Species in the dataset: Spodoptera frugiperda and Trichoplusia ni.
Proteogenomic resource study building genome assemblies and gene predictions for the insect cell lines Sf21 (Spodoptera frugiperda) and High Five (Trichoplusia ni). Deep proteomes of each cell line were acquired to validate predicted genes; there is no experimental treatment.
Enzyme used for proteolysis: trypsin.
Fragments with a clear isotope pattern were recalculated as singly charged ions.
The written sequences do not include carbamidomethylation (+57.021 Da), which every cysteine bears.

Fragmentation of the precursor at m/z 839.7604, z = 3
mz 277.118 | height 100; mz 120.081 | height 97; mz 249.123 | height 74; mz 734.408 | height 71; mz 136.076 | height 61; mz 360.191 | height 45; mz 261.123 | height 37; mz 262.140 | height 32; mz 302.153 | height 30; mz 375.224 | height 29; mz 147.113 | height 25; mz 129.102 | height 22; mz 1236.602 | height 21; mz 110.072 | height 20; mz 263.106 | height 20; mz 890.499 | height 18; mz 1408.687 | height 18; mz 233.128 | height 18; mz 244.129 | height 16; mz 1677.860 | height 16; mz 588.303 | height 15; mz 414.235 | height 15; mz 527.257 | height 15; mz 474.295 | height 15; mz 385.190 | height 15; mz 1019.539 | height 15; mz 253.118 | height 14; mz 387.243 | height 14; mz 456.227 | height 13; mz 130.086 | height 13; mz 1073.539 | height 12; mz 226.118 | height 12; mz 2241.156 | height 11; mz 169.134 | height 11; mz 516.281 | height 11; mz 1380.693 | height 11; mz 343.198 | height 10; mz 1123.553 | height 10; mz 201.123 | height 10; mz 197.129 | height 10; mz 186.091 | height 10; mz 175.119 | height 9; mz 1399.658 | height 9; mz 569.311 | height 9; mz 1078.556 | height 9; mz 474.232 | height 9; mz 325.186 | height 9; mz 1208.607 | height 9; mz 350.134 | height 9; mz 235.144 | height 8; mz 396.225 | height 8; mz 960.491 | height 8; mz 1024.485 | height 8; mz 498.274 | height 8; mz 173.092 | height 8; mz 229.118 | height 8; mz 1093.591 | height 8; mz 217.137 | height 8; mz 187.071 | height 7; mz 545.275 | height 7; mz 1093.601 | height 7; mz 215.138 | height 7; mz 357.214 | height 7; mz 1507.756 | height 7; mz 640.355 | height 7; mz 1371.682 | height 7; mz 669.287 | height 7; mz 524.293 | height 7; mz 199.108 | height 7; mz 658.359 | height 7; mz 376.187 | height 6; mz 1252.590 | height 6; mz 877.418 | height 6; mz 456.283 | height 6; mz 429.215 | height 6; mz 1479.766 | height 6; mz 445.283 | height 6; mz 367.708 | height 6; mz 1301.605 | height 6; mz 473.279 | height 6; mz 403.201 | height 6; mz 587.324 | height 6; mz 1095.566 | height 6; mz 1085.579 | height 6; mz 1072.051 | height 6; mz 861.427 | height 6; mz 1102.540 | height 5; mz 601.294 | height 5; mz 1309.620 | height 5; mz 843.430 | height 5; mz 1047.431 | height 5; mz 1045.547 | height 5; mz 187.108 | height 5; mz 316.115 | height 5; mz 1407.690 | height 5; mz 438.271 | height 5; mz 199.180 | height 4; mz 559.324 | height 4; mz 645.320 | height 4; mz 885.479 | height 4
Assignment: FEVSSNGRPVYYVEGVPYVIDK [0.99]
Matched intensity: 60% | Bond coverage: 13 of 21 | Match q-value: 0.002 | Measured neutral mass: 2516.259 Da
Marked peaks:
imm F: 120.081
y1-H2O: 129.102
y1-NH3: 130.086
imm Y: 136.076
y1: 147.113
int PV-CO: 169.134
int EG: 187.071
int VS: 187.108
int PV: 197.129
int EV-CO: 201.123
int EV: 229.118
int PY-CO: 233.128
y2-H2O: 244.129
a2: 249.123
int PY: 261.123
y2: 262.140
b2: 277.118
y3-H2O: 357.214
int PVY: 360.191
y6++: 367.708
y3: 375.224
b3: 376.187
y4-H2O: 456.283
int PYVI: 473.279
y4: 474.295
int PYVID: 588.303
y6: 734.408
b8: 877.418
y8: 890.499
y9: 1019.539
a10: 1045.547
b10: 1073.539
a11: 1208.607
b11: 1236.602
b12: 1399.658
y20: 2241.156